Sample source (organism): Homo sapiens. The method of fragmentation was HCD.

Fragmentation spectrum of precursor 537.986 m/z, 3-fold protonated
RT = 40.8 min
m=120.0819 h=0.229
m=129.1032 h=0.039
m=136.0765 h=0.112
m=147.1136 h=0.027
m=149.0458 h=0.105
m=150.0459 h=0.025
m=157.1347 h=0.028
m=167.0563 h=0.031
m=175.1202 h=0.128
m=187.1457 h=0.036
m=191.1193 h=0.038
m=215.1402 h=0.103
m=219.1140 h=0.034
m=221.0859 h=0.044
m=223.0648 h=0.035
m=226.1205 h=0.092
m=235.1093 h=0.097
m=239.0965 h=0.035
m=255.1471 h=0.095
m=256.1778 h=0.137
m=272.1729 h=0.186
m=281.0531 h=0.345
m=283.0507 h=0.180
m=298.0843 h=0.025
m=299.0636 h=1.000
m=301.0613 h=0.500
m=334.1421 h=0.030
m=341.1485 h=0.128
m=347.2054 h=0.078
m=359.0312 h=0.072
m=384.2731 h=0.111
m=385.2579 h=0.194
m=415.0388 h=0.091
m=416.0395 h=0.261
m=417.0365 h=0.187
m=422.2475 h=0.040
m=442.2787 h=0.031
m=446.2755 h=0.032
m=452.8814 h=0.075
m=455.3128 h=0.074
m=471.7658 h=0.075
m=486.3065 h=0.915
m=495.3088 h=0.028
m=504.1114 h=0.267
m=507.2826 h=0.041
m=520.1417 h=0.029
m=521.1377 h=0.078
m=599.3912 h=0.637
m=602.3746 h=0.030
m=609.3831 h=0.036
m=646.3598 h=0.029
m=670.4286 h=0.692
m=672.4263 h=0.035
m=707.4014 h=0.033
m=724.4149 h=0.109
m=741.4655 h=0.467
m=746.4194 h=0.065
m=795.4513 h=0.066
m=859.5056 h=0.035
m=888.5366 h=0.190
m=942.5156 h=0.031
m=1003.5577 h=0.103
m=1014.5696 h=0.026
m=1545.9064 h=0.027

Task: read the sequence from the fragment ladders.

A precursor at m/z 537.986 with charge 3+ means a neutral mass of 1610.936 Da.

y ladder, starting at 19.018 for water plus a proton, read from the C-terminus:
y1 175.1202: +156.1024 = R
y2 272.1729: +97.0527 = P
y3 385.2579: +113.0850 = L/I
y4 486.3065: +101.0486 = T
y5 599.3912: +113.0847 = L/I
y6 670.4286: +71.0374 = A
y7 741.4655: +71.0369 = A
y8 888.5366: +147.0711 = F
y9 1003.5577: +115.0211 = D
From the end of the y ladder to the whole peptide (MH+): 608.39 = unidentified residues

b ions in order from the N-terminus, measured from a proton (1.007):
b2 256.1778: +255.1705 = perhaps R + V (order unknown)
b3 384.2731: +128.0953 = K
b5 609.3831: +225.1100 = perhaps P + Q (order unknown)
b6 724.4149: +115.0318 = D
b8 942.5156: +218.1007 = perhaps A + F (order unknown)

What the steps support is <gap 255.1705>K<gap 225.1100>DFAALTLPR; they leave the rest open. Each L may be isoleucine.

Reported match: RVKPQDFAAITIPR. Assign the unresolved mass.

255.1705: RV, 255.170 by calculation
225.1100: PQ, 225.111 by calculation
Whole peptide: calculated 1610.926 Da, measured 1610.936.

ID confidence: 99%
Marked peaks:
mz,ion
120.0819,immonium F
175.1202,y1
187.1457,internal IT-CO
191.1193,internal FA-CO
215.1402,internal IT
219.1140,internal FA
226.1205,internal PQ
255.1471,y2-NH3
256.1778,b2
272.1729,y2
334.1421,internal DFA
341.1485,internal PQD
384.2731,b3
385.2579,y3
471.7658,b8^2
486.3065,y4
507.2826,b9^2
599.3912,y5
609.3831,b5
670.4286,y6
724.4149,b6
741.4655,y7
888.5366,y8
942.5156,b8
1003.5577,y9